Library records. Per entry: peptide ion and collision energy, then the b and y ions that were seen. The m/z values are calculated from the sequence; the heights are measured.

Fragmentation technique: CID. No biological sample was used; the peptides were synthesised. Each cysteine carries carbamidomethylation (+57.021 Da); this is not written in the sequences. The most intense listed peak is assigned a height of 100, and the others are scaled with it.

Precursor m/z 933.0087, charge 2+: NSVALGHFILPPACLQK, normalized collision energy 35
275.17[1] = y_2
301.15[1] = b_3
372.19[1] = b_4
388.26[1] = y_3
463.76[1] = y_8++
470.26[1] = b_9++
485.27[1] = b_5
520.30[1] = y_9++
542.29[1] = b_6
548.29[4] = y_4
575.32[1] = b_11++
619.32[1] = y_5
659.37[1] = b_13++
662.37[4] = y_11++
679.35[9] = b_7
690.88[1] = y_12++
716.38[6] = y_6
739.38[1] = b_14++
747.42[3] = y_13++
782.94[6] = y_14++
813.43[100] = y_7
826.42[18] = b_8
832.47[4] = y_15++
859.96[3] = b_16++
875.99[4] = y_16++
926.51[6] = y_8
939.50[8] = b_9
1039.60[15] = y_9
1052.59[70] = b_10
1149.64[2] = b_11
1186.67[12] = y_10
1246.69[1] = b_12
1317.73[4] = b_13
1323.72[8] = y_11
1380.75[12] = y_12
1477.76[3] = b_14
1493.83[2] = y_13
1564.87[2] = y_14
1590.85[2] = b_15
1663.94[1] = y_15
1718.90[2] = b_16
1750.97[1] = y_16

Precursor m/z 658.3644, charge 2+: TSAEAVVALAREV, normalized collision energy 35
189.09[1] = b_2
247.13[13] = y_2
260.12[1] = b_3
379.23[1] = y_7++
389.17[4] = b_4
403.23[46] = y_3
460.20[7] = b_5
464.28[1] = y_9++
474.27[53] = y_4
535.30[91] = b_11++
559.27[35] = b_6
564.32[2] = y_11++
587.35[33] = y_5
599.82[100] = b_12++
729.38[22] = b_8
757.46[39] = y_7
842.46[38] = b_9
856.53[14] = y_8
913.50[37] = b_10
927.56[6] = y_9
1056.60[2] = y_10
1069.60[95] = b_11
1127.64[2] = y_11
1198.64[14] = b_12

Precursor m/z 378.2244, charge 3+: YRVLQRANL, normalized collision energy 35
132.10[33] = y_1
160.59[1] = b_2++
210.12[1] = b_3++
237.15[1] = y_4++
246.14[14] = y_2
266.67[46] = b_4++
301.17[19] = y_5++
317.18[36] = y_3
320.17[12] = b_2
330.70[63] = b_5++
357.72[38] = y_6++
407.25[7] = y_7++
408.75[100] = b_6++
419.24[67] = b_3
444.26[95] = b_7++
473.28[65] = y_4
485.30[14] = y_8++
532.32[18] = b_4
601.34[87] = y_5
660.38[1] = b_5
714.43[1] = y_6
813.49[1] = y_7

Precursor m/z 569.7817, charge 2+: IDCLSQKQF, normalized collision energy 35
166.09[3] = y_1
229.12[5] = b_2
294.14[6] = y_2
319.17[1] = y_5++
389.15[11] = b_3
422.24[11] = y_3
423.21[6] = b_7++
455.73[8] = y_7++
487.24[100] = b_8++
502.23[7] = b_4
513.24[3] = y_8++
550.30[6] = y_4
589.27[2] = b_5
637.33[18] = y_5
717.32[10] = b_6
750.41[6] = y_6
845.42[17] = b_7
910.45[7] = y_7
973.48[15] = b_8
1025.47[2] = y_8

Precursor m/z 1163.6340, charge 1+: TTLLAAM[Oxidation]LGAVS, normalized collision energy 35
429.27[1] = b_4
446.26[1] = y_5
500.31[1] = b_5
571.34[1] = b_6
593.30[1] = y_6
664.33[1] = y_7
718.38[2] = b_7
735.37[1] = y_8
831.46[5] = b_8
848.45[1] = y_9
888.49[3] = b_9
959.52[21] = b_10
961.54[1] = y_10
1058.59[100] = b_11

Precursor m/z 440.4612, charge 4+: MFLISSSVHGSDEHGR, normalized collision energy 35
166.75[1] = y_4+++
175.12[2] = y_1
185.10[12] = y_3++
205.09[1] = y_5+++
232.14[3] = y_2
234.11[2] = y_6+++
249.62[6] = y_4++
253.11[1] = y_7+++
279.12[23] = b_2
298.80[1] = y_8+++
307.14[1] = y_5++
331.82[1] = y_9+++
360.83[2] = y_10+++
369.20[6] = y_3
379.16[2] = y_7++
389.84[7] = y_11+++
392.20[14] = b_3
418.85[37] = y_12+++
447.69[3] = y_8++
456.55[42] = y_13+++
494.24[100] = y_14+++
497.23[5] = y_9++
498.24[3] = y_4
505.28[5] = b_4
509.90[1] = b_14+++
528.91[2] = b_15+++
530.27[4] = b_10++
540.74[4] = y_10++
543.27[47] = y_15+++
573.78[1] = b_11++
584.26[14] = y_11++
592.32[1] = b_5
613.27[1] = y_5
627.78[91] = y_12++
631.30[7] = b_12++
679.35[2] = b_6
684.32[15] = y_13++
700.30[1] = y_6
740.86[1] = y_14++
757.32[2] = y_7
764.35[1] = b_14++
766.38[2] = b_7
865.45[1] = b_8
894.38[1] = y_8
1002.51[1] = b_9
1059.53[1] = b_10

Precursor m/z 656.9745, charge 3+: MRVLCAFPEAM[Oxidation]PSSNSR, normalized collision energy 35
232.12[1] = y_4++
262.15[1] = y_2
275.63[1] = y_5++
288.15[2] = b_2
324.16[15] = y_6++
330.67[1] = b_5++
366.19[3] = b_6++
376.19[2] = y_3
387.22[2] = b_3
397.68[4] = y_7++
433.20[6] = y_8++
439.72[14] = b_7++
463.23[4] = y_4
488.25[2] = b_8++
500.30[5] = b_4
546.24[78] = y_10++
550.26[8] = y_5
552.77[6] = b_9++
588.29[32] = b_10++
647.31[100] = y_6
660.33[1] = b_5
661.81[1] = b_11++
710.33[3] = b_12++
731.37[16] = b_6
753.85[8] = b_13++
791.85[3] = y_14++
794.35[15] = y_7
797.36[4] = b_14++
841.39[4] = y_15++
865.38[7] = y_8
878.44[44] = b_7
897.90[3] = b_16++
975.49[1] = b_8
994.43[4] = y_9
1091.48[18] = y_10
1104.53[4] = b_9
1175.57[3] = b_10
1238.55[1] = y_11
1322.61[4] = b_11
1469.61[1] = y_13

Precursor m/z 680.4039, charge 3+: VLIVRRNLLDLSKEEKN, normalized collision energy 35
213.16[1] = b_2
260.12[1] = y_4++
261.16[3] = y_2
324.17[1] = y_5++
326.24[1] = b_3
369.26[2] = b_6++
390.20[4] = y_3
424.23[1] = y_7++
425.31[1] = b_4
426.28[4] = b_7++
481.74[1] = y_8++
482.82[2] = b_8++
519.24[2] = y_4
538.29[1] = y_9++
539.37[5] = b_9++
581.41[4] = b_5
594.83[1] = y_10++
596.88[67] = b_10++
647.34[3] = y_5
651.85[1] = y_11++
653.42[11] = b_11++
696.94[7] = b_12++
734.37[2] = y_6
737.51[1] = b_6
760.99[37] = b_13++
807.95[3] = y_13++
825.51[39] = b_14++
847.45[17] = y_7
851.56[1] = b_7
857.48[2] = y_14++
890.03[100] = b_15++
914.03[2] = y_15++
954.08[11] = b_16++
962.48[2] = y_8
964.64[2] = b_8
970.57[1] = y_16++
1075.56[2] = y_9
1077.73[1] = b_9
1188.65[1] = y_10
1192.75[2] = b_10
1302.69[1] = y_11
1305.84[1] = b_11
1520.96[1] = b_13

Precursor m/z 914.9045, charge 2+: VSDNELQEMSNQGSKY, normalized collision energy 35
302.13[1] = b_3
310.18[7] = y_2
397.21[6] = y_3
416.18[4] = b_4
454.23[27] = y_4
522.23[1] = y_9++
545.22[12] = b_5
582.29[13] = y_5
586.26[1] = y_10++
658.30[19] = b_6
696.33[40] = y_6
707.32[1] = y_12++
764.34[6] = y_13++
783.36[100] = y_7
786.36[34] = b_7
821.85[8] = y_14++
824.37[6] = b_15++
865.37[9] = y_15++
915.41[1] = b_8
1043.45[94] = y_9
1046.45[44] = b_9
1133.48[10] = b_10
1171.50[74] = y_10
1247.52[12] = b_11
1284.59[50] = y_11
1375.58[26] = b_12
1413.63[10] = y_12
1432.60[9] = b_13
1519.63[17] = b_14
1527.67[4] = y_13
1642.70[2] = y_14
1729.73[1] = y_15

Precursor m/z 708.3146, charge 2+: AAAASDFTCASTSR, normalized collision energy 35
214.12[7] = b_3
262.15[11] = y_2
285.16[15] = b_4
363.20[39] = y_3
372.19[11] = b_5
391.68[1] = y_7++
450.23[70] = y_4
465.21[1] = y_8++
487.21[19] = b_6
521.27[40] = y_5
566.24[7] = y_10++
601.76[28] = y_11++
634.28[37] = b_7
637.28[61] = y_12++
672.80[6] = y_13++
681.30[83] = y_6
735.33[26] = b_8
782.35[95] = y_7
895.36[25] = b_9
929.41[69] = y_8
966.40[45] = b_10
1044.44[73] = y_9
1053.43[31] = b_11
1131.47[100] = y_10
1154.48[11] = b_12
1202.51[18] = y_11
1241.51[7] = b_13
1273.55[6] = y_12

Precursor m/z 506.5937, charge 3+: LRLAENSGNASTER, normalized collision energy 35
175.12[6] = y_1
192.14[1] = b_3++
203.11[1] = y_3++
246.62[2] = y_4++
270.19[3] = b_2
282.14[3] = y_5++
292.18[2] = b_5++
304.16[4] = y_2
339.16[10] = y_6++
349.20[11] = b_6++
367.68[8] = y_7++
383.28[7] = b_3
392.72[26] = b_7++
405.21[27] = y_3
411.19[9] = y_8++
421.23[29] = b_8++
454.31[8] = b_4
468.21[18] = y_9++
478.25[68] = b_9++
492.24[100] = y_4
513.77[50] = b_10++
532.73[1] = y_10++
557.29[23] = b_11++
563.28[46] = y_5
568.25[2] = y_11++
583.36[9] = b_5
624.79[5] = y_12++
672.33[10] = b_13++
677.32[25] = y_6
697.40[10] = b_6
702.84[3] = y_13++
734.34[14] = y_7
784.43[7] = b_7
821.37[2] = y_8
841.45[7] = b_8
935.42[1] = y_9
955.50[4] = b_9
1026.53[1] = b_10

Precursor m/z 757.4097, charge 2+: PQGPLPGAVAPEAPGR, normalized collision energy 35
226.12[4] = b_2
232.14[1] = y_2
283.14[4] = b_3
329.19[9] = y_3
380.19[1] = b_4
400.23[15] = y_4
434.24[1] = y_9++
493.28[15] = b_5
511.27[21] = y_11++
529.27[1] = y_5
567.82[1] = y_12++
590.33[2] = b_6
616.34[1] = y_13++
626.33[39] = y_6
644.85[9] = y_14++
647.35[2] = b_7
697.36[30] = y_7
708.88[4] = y_15++
718.39[7] = b_8
796.43[16] = y_8
817.46[14] = b_9
867.47[6] = y_9
888.49[18] = b_10
924.49[8] = y_10
985.55[1] = b_11
1021.54[100] = y_11
1114.59[12] = b_12
1134.63[2] = y_12
1185.63[11] = b_13
1231.68[11] = y_13
1282.68[1] = b_14
1288.70[29] = y_14
1339.70[1] = b_15
1416.76[1] = y_15

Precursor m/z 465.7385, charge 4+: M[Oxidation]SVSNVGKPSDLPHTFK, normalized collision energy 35
147.11[2] = y_1
198.12[1] = y_3++
210.45[1] = y_5+++
235.07[8] = b_2
248.15[1] = y_6+++
266.65[12] = y_4++
286.49[1] = y_7+++
294.18[2] = y_2
315.17[12] = y_5++
315.50[12] = y_8+++
334.14[7] = b_3
347.85[8] = y_9+++
371.72[100] = y_6++
390.55[3] = y_10+++
395.23[9] = y_3
409.56[10] = y_11+++
410.21[13] = b_8++
421.18[3] = b_4
429.23[4] = y_7++
442.58[13] = y_12+++
472.75[3] = y_8++
480.59[9] = y_13+++
489.24[3] = b_14+++
502.25[2] = b_10++
509.60[61] = y_14+++
521.27[53] = y_9++
532.29[9] = y_4
535.22[4] = b_5
542.63[33] = y_15+++
559.76[49] = b_11++
571.64[9] = y_16+++
571.95[28] = b_16+++
585.32[15] = y_10++
613.83[25] = y_11++
616.30[7] = b_12++
629.34[18] = y_5
634.29[5] = b_6
663.36[9] = y_12++
664.83[3] = b_13++
691.31[1] = b_7
720.39[11] = y_13++
733.36[1] = b_14++
742.42[3] = y_6
763.90[17] = y_14++
813.44[1] = y_15++
819.40[3] = b_8
856.95[1] = y_16++
857.42[1] = b_16++
857.45[1] = y_7
944.48[1] = y_8
1003.49[1] = b_10
1041.54[3] = y_9
1118.51[1] = b_11
1226.65[1] = y_11

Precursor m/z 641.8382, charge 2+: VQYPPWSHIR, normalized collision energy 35
228.13[25] = b_2
288.20[4] = y_2
349.69[3] = y_5++
391.20[26] = b_3
398.22[18] = y_6++
425.26[10] = y_3
446.74[71] = y_7++
488.25[3] = b_4
498.24[9] = b_8++
512.29[22] = y_4
528.27[92] = y_8++
554.78[9] = b_9++
585.30[22] = b_5
592.30[23] = y_9++
698.37[6] = y_5
771.38[6] = b_6
795.43[16] = y_6
858.41[5] = b_7
892.48[100] = y_7
995.47[2] = b_8
1055.54[36] = y_8
1108.56[9] = b_9